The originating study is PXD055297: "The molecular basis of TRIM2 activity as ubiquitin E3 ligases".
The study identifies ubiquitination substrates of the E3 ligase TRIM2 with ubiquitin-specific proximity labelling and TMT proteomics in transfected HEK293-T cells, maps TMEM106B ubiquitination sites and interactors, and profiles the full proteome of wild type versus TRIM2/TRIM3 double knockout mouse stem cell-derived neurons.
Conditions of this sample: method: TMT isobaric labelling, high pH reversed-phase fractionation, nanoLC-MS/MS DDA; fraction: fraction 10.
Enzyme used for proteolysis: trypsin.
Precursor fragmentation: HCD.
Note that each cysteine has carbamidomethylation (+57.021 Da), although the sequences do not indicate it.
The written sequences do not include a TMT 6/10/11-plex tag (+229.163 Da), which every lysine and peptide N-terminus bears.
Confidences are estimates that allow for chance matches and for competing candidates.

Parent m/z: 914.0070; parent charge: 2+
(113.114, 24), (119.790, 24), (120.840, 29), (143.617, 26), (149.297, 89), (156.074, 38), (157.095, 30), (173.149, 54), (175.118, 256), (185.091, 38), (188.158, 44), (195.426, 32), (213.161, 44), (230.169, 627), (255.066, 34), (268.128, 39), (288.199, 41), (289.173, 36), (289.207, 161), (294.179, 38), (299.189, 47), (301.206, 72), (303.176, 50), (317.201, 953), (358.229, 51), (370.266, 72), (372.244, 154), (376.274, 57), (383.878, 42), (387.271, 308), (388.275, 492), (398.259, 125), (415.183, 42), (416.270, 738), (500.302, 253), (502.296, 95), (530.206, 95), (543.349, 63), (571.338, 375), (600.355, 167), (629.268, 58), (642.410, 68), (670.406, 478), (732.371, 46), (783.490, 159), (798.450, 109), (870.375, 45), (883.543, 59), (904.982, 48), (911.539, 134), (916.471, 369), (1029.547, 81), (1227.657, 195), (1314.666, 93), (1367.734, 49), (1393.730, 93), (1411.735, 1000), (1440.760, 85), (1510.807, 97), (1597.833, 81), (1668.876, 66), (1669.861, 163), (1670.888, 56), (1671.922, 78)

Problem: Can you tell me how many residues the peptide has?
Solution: It contains 15 residues.

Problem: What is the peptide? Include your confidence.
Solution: SVPSPTLPSTEDVIR, probability 99%

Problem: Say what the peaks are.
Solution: y13 1411.735, b1 317.201, b2 416.270, whole tag 230.169, a2 388.275, y8 916.471, y3 387.271, y1 175.118, y11 1227.657, b4 600.355, a1 289.207, b7 911.539, b2-18 398.259, b6 798.450, y14 1510.807, y4 502.296, PSTED internal 530.206, y13-18 1393.730, y9 1029.547, a7 883.543, VI internal 213.161, PSTE internal 415.183, y2 288.199, PS internal 185.091, PS-28 internal 157.095